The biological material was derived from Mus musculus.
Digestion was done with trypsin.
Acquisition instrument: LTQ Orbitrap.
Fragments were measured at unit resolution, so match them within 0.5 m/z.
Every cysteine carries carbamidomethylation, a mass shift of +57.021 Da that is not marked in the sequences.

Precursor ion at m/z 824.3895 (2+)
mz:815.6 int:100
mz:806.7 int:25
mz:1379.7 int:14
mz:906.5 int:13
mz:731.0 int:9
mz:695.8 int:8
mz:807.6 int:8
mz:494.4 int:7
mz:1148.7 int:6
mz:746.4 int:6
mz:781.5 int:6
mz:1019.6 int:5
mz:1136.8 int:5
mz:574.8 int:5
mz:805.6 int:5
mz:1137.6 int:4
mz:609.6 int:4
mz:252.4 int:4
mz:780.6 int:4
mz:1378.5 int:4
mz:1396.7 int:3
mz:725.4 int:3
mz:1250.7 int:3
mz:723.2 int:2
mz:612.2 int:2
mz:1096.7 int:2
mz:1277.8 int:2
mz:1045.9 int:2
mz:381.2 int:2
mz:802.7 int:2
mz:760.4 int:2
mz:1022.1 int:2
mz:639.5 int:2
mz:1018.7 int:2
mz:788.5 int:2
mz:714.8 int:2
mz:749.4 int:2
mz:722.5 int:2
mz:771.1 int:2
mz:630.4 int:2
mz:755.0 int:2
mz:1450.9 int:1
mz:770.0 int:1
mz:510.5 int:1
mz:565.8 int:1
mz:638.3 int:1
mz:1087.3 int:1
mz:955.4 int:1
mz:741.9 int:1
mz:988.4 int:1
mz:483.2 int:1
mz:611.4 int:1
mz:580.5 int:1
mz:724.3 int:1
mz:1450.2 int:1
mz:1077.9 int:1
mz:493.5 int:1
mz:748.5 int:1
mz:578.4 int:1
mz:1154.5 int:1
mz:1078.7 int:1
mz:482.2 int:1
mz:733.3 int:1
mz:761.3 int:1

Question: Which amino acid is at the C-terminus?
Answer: Arginine, written R.

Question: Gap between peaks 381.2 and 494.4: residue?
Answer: The spacing of 113.2 matches leucine or isoleucine (L/I), whose residue mass is 113.1.

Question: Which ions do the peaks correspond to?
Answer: y2 +AR(+6.02) 252.4 | y3 +E 381.2 | y4 +L 494.4 | y6 +HD 746.4 | y7 +C 906.5 | y8 +I 1019.6 | y9 +E 1148.7 | y9^2 574.8 | y10 +E 1277.8 | y11^2 +L 695.8 | b11 1396.7 | b5-NH3 612.2 | b6-NH3 725.4 | b9-NH3 1137.6 | b10-NH3 1250.7 | b11-NH3 1379.7 | parent-H2O^2 815.6

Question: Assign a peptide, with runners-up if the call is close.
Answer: QELEEICHDLEAR(+6.02) [near certain, 99%]

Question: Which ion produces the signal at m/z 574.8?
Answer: Peak at m/z 574.8, assigned y9^2: the last 9 residues (EICHDLEAR), charge 2+.

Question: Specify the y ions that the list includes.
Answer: y2, y3, y4, y6, y7, y8, y9, y10 and y11.